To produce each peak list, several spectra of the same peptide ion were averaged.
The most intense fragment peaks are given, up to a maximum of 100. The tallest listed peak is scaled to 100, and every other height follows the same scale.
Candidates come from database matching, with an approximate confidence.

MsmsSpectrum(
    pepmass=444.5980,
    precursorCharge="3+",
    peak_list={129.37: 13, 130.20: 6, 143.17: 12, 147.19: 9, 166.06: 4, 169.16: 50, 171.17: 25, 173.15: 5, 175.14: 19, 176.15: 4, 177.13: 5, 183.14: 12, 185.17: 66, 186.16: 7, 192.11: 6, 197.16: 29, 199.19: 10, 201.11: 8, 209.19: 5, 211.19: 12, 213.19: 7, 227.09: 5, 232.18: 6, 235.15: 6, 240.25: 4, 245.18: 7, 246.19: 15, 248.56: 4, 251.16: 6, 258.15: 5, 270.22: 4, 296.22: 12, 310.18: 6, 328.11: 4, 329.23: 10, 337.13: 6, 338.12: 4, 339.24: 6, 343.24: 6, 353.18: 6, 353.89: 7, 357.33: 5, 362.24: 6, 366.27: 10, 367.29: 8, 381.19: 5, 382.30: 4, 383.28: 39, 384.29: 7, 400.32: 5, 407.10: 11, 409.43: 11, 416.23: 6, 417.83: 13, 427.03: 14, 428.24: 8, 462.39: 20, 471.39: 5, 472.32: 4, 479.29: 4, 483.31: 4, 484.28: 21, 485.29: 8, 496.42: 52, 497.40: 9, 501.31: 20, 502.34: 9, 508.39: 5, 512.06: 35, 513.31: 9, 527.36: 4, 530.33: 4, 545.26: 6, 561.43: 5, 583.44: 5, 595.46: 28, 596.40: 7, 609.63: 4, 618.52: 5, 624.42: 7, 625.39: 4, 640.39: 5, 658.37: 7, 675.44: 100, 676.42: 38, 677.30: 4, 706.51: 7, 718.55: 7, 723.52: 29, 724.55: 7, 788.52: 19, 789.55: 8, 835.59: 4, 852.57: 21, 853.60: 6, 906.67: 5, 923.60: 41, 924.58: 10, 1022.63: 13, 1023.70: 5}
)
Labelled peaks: 175.14 is y1, 246.19 is y2, 383.28 is y3, 496.42 is y4, 595.46 is y5, 723.52 is y6, 852.57 is y7, 427.03 is y7(2+), 923.60 is y8, 1022.63 is y9, 512.06 is y9(2+), 561.43 is y10(2+), 407.10 is y11(3+), 211.19 is b2, 409.43 is b4, 366.27 is y3-NH3, 417.83 is y7-H2O(2+), 296.22 is b6-H2O(2+), 462.39 is b5-H2O or y8(2+), 384.29 is y3 13C, 497.40 is y4 13C, 596.40 is y5 13C, 724.55 is y6 13C, 853.60 is y7 13C, 924.58 is y8 13C, 1023.70 is y9 13C
What it could be:
1. LPVVAEQVLHAR: 0.99
Elemental formula: C60H102N18O16
Calculated monoisotopic mass: 1330.7721 Da
Cleavages seen: 11 of 11
Order not shown by the fragments: none

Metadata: The origin of the sample is Zea mays. Fragmentation was carried out by HCD. MS2 resolution: low (0.5 m/z tolerance).